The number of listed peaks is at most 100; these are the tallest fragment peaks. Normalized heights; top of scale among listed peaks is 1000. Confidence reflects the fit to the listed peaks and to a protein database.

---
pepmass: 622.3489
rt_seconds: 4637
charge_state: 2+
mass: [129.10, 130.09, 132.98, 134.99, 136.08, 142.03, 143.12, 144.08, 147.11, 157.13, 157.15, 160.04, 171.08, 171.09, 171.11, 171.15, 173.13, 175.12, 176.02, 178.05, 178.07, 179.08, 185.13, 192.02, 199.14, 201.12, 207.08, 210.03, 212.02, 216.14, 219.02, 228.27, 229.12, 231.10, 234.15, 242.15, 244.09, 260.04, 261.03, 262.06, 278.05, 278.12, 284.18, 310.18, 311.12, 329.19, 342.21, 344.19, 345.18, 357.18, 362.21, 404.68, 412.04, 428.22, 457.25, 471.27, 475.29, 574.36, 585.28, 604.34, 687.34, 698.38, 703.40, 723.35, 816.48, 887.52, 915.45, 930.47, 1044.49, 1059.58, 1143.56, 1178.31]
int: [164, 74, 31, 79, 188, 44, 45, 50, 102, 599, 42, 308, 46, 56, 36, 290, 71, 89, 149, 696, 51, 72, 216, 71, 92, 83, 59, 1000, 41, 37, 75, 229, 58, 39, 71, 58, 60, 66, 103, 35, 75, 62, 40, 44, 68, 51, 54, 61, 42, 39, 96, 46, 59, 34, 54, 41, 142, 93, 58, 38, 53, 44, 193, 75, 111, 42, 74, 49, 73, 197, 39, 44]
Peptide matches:
1) ALGDAIEVIQSK (confidence 99%)
Modifications: none
Chemical formula: C54H94N14O19
Mass error: +1.0 ppm
Matched intensity: 32%
Measured neutral mass: 1242.683 Da
Residues whose order the peaks leave open: A1-L2
Identified fragments:
129.10 → y1-18
130.09 → y1-17
147.11 → y1
157.13 → a2
185.13 → b2
216.14 → y2-18
234.15 → y2
242.15 → b3
244.09 → int(GDA)
342.21 → int(IEV)
344.19 → y3-18
345.18 → y3-17
357.18 → b4
362.21 → y3
428.22 → b5
475.29 → y4
574.36 → y5
703.40 → y6
816.48 → y7
887.52 → y8
1059.58 → y10

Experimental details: The sample originates from Temnothorax nylanderi. Proteins were subjected to digestion with trypsin. Fragment spectra were generated by HCD and measured on Q Exactive HF.